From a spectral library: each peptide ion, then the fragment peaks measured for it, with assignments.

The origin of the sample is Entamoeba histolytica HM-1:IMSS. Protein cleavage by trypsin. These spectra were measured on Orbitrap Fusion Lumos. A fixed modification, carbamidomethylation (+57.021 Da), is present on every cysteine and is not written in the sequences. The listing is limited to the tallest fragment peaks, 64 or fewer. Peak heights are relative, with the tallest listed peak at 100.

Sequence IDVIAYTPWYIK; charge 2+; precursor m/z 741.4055
[157.13, 9] [internal-IA-CO], [159.09, 24] [imm W], [165.10, 5],
[171.11, 5], [175.12, 5], [183.11, 13],
[185.13, 10] [internal-IA], [185.16, 34] [internal-VI-CO], [187.11, 8] [internal-DV-CO],
[198.09, 7], [200.14, 8], [201.12, 66] [a2],
[213.16, 15] [internal-VI], [215.10, 9] [internal-DV], [228.13, 7],
[229.12, 100] [b2], [235.11, 5] [internal-AY], [242.15, 6],
[243.11, 4], [244.21, 33], [256.14, 9] [internal-PW-CO],
[260.20, 7] [y2], [282.18, 5], [284.14, 27] [internal-PW],
[284.20, 6] [internal-VIA], [300.16, 8], [300.20, 12],
[311.17, 6], [322.14, 4], [328.19, 81] [b3],
[339.17, 10], [354.20, 4], [356.19, 7],
[390.23, 5], [399.22, 18] [internal-DVIA], [413.24, 5],
[413.28, 6] [a4], [423.26, 21] [y3], [441.27, 5] [b4],
[447.20, 38] [internal-PWY], [505.26, 5], [532.29, 5],
[548.25, 10] [internal-YTPW], [560.29, 12] [internal-PWYI], [609.34, 7] [y4],
[619.28, 4], [691.36, 20], [706.39, 76] [y5],
[723.33, 8], [782.35, 7], [804.45, 11],
[807.44, 25] [y6], [845.93, 6], [895.43, 5],
[951.52, 11], [952.51, 8], [970.50, 31] [y7],
[990.50, 16], [1041.54, 64] [y8], [1137.60, 6] [y9-NH3],
[1154.62, 26] [y9], [1224.62, 9], [1253.69, 4] [y10],
[1368.72, 6] [y11]
Match probability: 99%

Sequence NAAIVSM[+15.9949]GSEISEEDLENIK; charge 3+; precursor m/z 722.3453
[157.13, 5], [158.09, 14] [a2], [171.08, 10],
[175.12, 16], [185.16, 7], [186.09, 23] [b2],
[187.14, 14], [189.09, 9], [197.13, 6],
[199.07, 6], [199.18, 7], [201.12, 7],
[215.14, 13], [217.08, 9], [218.15, 5],
[240.13, 7], [244.21, 51], [246.16, 6],
[251.10, 87], [257.12, 26] [b3], [266.15, 6],
[279.10, 43], [284.16, 15], [300.20, 18],
[302.17, 7], [303.18, 18], [334.14, 5],
[348.12, 18], [366.13, 9], [370.21, 12] [b4],
[374.24, 9] [y3], [392.20, 6], [431.16, 24],
[432.22, 13], [449.17, 31], [467.18, 5],
[469.28, 5] [b5], [503.28, 8] [y4], [531.29, 12],
[544.24, 8], [552.27, 5], [562.25, 18],
[580.26, 8], [614.33, 6], [616.37, 7] [y5],
[678.32, 15], [701.36, 47], [731.39, 12] [y6],
[765.35, 100], [800.43, 47], [811.43, 16],
[860.44, 16] [y7], [864.42, 91], [913.51, 19],
[977.51, 33], [989.48, 12] [y8], [1014.56, 13],
[1036.50, 11], [1076.51, 36] [y9], [1078.55, 21],
[1101.59, 15], [1129.57, 7], [1165.59, 22],
[1189.59, 8] [y10]
Match probability: 99%